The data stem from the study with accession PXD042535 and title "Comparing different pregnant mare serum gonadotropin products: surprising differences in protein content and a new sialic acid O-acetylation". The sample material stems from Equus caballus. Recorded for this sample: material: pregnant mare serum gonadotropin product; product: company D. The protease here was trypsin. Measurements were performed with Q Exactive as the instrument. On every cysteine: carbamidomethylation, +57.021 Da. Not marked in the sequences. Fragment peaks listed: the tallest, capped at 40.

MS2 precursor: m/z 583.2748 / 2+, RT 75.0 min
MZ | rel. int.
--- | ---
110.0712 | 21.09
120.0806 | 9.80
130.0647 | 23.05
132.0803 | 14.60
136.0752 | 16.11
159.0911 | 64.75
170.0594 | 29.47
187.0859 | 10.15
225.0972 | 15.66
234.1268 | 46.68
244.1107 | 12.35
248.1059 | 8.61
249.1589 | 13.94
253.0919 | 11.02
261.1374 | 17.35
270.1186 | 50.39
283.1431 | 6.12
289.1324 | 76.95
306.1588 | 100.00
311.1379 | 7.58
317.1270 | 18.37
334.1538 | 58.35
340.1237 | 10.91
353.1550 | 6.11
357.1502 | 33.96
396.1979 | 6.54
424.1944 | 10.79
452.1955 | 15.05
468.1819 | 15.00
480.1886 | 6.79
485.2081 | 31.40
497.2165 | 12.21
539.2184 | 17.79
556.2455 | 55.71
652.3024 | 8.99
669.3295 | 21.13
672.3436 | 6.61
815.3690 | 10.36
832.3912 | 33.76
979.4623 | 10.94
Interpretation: WFYIAGASHN 0.99
Mods: none | Calculated mass: 1164.5352 Da | Precursor error: -0.2 ppm | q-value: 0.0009 | Protein: Lipocalin/cytosolic fatty-acid binding domain-containing protein (LOC100050100, A0A9L0RPN5) | Order taken from the database: G6-A7, H9-N10
Matched peaks: {"immonium H": 110.0712, "immonium F": 120.0806, "immonium Y": 136.0752, "immonium W": 159.0911, "internal SH": 225.0972, "y2-NH3": 253.0919, "y2": 270.1186, "internal FY-CO": 283.1431, "a2": 306.1588, "internal FY": 311.1379, "b2": 334.1538, "y3-NH3": 340.1237, "internal GASH": 353.1550, "y3": 357.1502, "y5-NH3": 468.1819, "y5": 485.2081, "b3": 497.2165, "y6-NH3": 539.2184, "y6": 556.2455, "y7-NH3": 652.3024, "y7": 669.3295, "y8-NH3": 815.3690, "y8": 832.3912, "y9": 979.4623}